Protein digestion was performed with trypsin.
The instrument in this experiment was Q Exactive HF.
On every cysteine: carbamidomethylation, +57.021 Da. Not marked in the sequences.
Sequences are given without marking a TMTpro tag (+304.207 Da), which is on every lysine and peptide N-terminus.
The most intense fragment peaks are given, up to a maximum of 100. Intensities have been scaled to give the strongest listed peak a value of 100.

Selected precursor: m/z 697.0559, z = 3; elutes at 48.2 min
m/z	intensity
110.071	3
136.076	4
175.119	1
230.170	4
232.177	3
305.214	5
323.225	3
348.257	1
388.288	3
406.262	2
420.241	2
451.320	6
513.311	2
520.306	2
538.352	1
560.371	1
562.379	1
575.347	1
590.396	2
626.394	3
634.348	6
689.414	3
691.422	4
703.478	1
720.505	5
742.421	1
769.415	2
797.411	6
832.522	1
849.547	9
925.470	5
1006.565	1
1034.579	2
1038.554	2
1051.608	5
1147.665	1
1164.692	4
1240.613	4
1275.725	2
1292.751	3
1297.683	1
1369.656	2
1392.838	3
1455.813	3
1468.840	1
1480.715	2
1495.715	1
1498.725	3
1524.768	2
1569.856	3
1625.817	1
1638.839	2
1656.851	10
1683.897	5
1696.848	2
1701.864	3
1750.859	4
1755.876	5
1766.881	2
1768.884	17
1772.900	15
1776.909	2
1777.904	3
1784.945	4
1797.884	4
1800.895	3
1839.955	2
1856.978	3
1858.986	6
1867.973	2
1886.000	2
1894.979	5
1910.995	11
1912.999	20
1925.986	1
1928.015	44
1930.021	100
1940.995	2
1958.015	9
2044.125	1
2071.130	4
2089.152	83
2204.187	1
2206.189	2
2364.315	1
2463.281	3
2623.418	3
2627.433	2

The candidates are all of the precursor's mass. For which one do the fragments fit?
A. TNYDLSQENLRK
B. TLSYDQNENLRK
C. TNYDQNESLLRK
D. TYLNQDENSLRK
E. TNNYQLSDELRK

E, peptide TNNYQLSDELRK.

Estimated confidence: very strong
Fragment assignments: {"p": 2089.15, "y4": 849.55, "b3": 634.35, "b4": 797.41, "y1": 451.32, "whole tag": 305.21, "y6": 1051.61, "y3": 720.51, "y11": 1683.90, "b5": 925.47, "b8": 1240.61, "y7": 1164.69, "Imm-Y": 136.08, "y8": 1292.75, "y9": 1455.81, "y10": 1569.86, "y6-17": 1034.58, "b1": 406.26, "b11": 1638.84, "b6": 1038.55, "b2": 520.31, "a4": 769.42, "y8-17": 1275.73, "y2-17": 590.40, "b9": 1369.66, "y3-17": 703.48, "y7-17": 1147.67, "y4-17": 832.52}